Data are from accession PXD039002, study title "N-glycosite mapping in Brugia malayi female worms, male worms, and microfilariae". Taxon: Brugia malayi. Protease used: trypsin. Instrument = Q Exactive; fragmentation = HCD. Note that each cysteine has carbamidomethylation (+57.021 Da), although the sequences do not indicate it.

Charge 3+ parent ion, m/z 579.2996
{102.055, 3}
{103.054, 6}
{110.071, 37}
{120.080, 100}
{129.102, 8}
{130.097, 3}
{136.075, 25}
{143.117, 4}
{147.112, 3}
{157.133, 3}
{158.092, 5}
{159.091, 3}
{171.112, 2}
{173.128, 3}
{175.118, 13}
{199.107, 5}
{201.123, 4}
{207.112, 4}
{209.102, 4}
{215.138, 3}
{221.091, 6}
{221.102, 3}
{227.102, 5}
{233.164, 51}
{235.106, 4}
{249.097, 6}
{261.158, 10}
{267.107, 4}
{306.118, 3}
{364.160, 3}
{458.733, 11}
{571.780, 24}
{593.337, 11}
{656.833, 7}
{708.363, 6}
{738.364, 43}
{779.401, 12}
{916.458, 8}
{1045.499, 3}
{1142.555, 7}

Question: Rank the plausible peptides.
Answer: FIYGLPEHADSFALR - 0.99

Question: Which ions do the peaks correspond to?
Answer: 120.080 (imm F), 233.164 (a2), 738.364 (y13(2+)), 110.071 (imm H), 136.075 (imm Y), 571.780 (y10(2+)), 175.118 (y1), 779.401 (y7), 458.733 (y8(2+)), 593.337 (y5), 261.158 (b2), 916.458 (y8), 1142.555 (y10), 656.833 (y12(2+)), 221.091 (int. YG), 249.097 (int. EH-18), 708.363 (y6), 199.107 (int. PE-28), 227.102 (int. PE), 158.092 (y1-17), 209.102 (int. HA), 143.117 (int. GL-28), 267.107 (int. EH), 207.112 (int. SF-28), 235.106 (int. SF), 102.055 (imm E), 1045.499 (y9), 364.160 (int. PEH), 171.112 (int. GL)